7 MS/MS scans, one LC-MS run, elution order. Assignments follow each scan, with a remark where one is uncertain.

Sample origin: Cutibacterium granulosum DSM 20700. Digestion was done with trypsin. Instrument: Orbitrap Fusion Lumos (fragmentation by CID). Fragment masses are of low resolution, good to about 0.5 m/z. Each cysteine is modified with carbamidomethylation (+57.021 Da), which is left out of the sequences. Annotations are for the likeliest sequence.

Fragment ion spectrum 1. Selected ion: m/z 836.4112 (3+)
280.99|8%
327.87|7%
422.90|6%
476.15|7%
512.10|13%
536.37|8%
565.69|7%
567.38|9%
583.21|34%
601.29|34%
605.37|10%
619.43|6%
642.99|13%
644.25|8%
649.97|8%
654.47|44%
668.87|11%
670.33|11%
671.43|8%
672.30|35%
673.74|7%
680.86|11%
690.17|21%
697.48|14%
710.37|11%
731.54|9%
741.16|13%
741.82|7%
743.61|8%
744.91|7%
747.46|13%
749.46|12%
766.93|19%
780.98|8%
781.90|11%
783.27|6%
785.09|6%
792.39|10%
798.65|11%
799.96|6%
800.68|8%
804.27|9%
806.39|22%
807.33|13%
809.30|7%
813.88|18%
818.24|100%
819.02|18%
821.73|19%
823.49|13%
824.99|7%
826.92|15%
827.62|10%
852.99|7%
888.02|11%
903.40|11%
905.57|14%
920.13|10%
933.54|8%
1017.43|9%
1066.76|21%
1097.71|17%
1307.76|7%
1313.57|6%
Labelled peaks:
476.15,y4
670.33,y6 +HG
1097.71,y10
749.46,y14^2+
818.24,y15^2+ +H
654.47,y18^3+ +STH
744.91,b21^3+
798.65,y22^3+ or y7
Peptide: NYVNGSTHHAVMVAEVQHGVTTR
Certainty: about even

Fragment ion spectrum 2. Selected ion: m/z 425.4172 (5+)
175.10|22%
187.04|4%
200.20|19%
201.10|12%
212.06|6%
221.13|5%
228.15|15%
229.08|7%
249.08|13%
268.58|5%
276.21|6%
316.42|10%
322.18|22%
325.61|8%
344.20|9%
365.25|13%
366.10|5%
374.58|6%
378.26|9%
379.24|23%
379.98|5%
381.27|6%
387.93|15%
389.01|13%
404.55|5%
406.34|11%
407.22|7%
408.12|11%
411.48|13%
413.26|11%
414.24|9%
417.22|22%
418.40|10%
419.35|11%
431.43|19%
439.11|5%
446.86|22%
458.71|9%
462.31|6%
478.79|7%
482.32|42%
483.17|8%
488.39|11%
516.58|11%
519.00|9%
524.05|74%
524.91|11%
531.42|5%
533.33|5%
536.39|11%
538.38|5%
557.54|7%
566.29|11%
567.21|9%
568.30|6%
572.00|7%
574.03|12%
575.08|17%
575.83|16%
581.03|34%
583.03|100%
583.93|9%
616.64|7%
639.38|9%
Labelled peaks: no assignments
Peptide: not identified

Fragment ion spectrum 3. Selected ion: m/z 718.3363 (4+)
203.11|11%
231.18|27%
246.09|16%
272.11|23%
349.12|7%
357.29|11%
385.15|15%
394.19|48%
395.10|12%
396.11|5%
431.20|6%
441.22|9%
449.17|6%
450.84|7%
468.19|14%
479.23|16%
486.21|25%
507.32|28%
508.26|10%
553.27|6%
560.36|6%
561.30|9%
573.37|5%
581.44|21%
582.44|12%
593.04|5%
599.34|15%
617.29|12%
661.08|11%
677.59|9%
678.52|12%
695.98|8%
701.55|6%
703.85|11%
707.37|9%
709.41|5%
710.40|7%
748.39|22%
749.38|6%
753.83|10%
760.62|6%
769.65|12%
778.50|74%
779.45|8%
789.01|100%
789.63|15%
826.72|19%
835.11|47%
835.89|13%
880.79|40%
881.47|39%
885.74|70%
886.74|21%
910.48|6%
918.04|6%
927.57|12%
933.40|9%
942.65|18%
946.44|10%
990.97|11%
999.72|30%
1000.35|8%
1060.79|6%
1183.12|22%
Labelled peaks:
246.09,y2 +AR
561.30,y5 +ISD
748.39,y13^2+
927.57,y17^2+
789.01,y23^3+
826.72,y24^3+ +L
880.79,y25^3+ +Y
231.18,b2 +MV
394.19,b3 +Y
507.32,b4 +L
431.20,y4-17
203.11,a2
395.10,b3 13C
508.26,b4 13C
Peptide: MVYLPGGVTVADDGDGHHSNTWISDAR
Certainty: more likely than not

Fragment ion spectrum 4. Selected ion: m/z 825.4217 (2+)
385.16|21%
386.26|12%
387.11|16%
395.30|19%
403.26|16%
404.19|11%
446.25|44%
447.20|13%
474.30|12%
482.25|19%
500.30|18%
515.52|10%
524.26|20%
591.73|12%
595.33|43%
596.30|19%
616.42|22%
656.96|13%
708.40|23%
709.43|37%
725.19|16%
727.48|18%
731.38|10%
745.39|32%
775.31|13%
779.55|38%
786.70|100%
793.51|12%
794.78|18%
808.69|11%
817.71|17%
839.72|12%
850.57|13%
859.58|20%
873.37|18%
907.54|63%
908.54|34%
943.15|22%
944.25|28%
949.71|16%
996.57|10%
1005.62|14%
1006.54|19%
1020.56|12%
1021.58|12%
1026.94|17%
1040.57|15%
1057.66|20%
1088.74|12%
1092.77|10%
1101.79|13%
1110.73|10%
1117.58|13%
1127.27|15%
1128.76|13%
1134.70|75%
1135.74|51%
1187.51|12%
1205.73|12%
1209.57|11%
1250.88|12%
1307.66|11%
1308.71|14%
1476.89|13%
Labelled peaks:
446.25,y4
616.42,y6 +AV
1005.62,y9 +FNQ
1134.70,y10 +E
403.26,b3 +EIC
727.48,y7-17
1117.58,y10-17
385.16,b3-18
1187.51,b10-17
447.20,y4 13C
1135.74,y10 13C
Peptide: EICLEFNQAVTGLR
Certainty: more likely than not

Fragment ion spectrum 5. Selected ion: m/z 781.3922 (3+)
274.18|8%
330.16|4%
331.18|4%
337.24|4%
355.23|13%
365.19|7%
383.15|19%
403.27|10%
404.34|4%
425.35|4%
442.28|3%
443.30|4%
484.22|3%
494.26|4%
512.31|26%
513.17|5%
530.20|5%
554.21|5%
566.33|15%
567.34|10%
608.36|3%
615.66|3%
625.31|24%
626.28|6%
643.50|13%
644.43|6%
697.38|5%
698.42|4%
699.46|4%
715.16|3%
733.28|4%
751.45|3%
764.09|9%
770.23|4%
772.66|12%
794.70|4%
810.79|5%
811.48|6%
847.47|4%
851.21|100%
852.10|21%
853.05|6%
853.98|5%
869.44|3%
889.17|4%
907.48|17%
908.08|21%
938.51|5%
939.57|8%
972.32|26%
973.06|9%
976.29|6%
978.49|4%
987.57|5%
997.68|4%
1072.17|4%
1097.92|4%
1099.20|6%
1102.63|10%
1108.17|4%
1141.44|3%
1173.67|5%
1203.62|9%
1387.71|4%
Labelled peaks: no assignments
Peptide: unidentified

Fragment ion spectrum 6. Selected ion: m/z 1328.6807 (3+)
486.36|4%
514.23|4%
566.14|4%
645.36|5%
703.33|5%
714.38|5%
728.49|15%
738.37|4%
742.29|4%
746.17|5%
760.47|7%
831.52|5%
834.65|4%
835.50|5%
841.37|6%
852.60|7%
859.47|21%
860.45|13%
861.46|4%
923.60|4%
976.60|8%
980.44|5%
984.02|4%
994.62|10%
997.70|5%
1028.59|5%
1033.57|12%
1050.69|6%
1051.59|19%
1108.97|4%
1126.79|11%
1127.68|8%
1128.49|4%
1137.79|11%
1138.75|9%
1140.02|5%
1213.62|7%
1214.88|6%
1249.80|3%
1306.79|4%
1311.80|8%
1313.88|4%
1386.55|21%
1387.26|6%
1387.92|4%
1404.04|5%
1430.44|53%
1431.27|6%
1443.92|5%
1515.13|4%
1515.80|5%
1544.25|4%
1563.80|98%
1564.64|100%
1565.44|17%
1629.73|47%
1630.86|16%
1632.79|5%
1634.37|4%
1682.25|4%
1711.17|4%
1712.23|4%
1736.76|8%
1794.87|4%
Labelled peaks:
997.70,y10
1249.80,y12 +HD
1306.79,y13 +G
1443.92,y14 +H
1137.79,y22^2+
1386.55,y27^2+
1515.13,y30^2+ +GIS
1563.80,y31^2+ +P
514.23,b5
728.49,b7 +DV
859.47,b8 +M
1126.79,b11 +PGI
1213.62,b12 +S
1050.69,b20^2+
1214.88,b24^2+
486.36,a5
831.52,a8
860.45,b8 13C
1127.68,b11 13C
Peptide: ADIDVDVMPGISPLTSVPEYAGVTLHGHDVQLIGPTAAK
Certainty: highly likely
Monoisotopic mass: 3983.0350 Da
Intensity explained: 35%
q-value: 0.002

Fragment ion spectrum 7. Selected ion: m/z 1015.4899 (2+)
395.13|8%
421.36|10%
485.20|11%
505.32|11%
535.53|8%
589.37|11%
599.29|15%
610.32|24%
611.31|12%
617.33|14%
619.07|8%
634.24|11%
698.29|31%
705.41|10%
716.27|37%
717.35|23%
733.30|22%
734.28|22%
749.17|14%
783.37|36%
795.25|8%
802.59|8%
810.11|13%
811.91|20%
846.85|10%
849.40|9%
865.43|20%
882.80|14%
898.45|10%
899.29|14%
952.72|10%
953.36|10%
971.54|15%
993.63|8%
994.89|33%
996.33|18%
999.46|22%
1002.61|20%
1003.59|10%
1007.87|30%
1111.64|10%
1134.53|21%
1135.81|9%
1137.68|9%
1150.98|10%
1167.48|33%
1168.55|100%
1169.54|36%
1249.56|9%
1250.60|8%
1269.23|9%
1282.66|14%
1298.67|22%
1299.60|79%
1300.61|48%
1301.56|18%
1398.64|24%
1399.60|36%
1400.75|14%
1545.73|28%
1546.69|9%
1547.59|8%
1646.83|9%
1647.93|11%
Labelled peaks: no assignments
Peptide: unknown